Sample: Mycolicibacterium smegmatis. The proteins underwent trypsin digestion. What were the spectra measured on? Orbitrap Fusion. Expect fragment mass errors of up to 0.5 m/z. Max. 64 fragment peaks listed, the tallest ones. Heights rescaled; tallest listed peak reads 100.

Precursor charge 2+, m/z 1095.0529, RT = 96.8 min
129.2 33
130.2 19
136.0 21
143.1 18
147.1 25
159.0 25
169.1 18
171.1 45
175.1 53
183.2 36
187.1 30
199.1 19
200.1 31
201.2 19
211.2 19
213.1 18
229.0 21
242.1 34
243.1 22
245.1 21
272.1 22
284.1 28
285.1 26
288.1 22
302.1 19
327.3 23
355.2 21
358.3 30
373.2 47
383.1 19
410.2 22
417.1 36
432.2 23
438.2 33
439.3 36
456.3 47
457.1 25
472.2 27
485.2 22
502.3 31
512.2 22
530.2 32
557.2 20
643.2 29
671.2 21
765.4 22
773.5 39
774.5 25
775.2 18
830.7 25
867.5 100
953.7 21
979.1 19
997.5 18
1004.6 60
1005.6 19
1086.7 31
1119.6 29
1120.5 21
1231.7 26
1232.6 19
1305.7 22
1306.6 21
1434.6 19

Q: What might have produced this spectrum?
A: ADDDLLQLWDHPVNTPALR
Match confidence: 0.99

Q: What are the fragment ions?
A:
169.1	b2-H2O
175.1	y1
187.1	b2
284.1	b3-H2O
288.1	y2
302.1	b3
417.1	b4
438.2	y4-H2O
439.3	y4-NH3
456.3	y4
502.3	a5
512.2	b5-H2O
530.2	b5
557.2	y5
643.2	b6
830.7	y14(2+)
867.5	y8
1004.6	y9
1005.6	y9 13C
1119.6	y10
1120.5	y10 13C
1305.7	y11
1306.6	y11 13C

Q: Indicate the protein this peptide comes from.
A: phosphoenolpyruvate--glycerone phosphotransferase (MSMEI_2075, I7G5S2), residues 311 to 329.

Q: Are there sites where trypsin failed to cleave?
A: No missed sites.

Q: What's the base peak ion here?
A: What appears at m/z 867.5 is y8, namely the last 8 residues (PVNTPALR), charge 1+.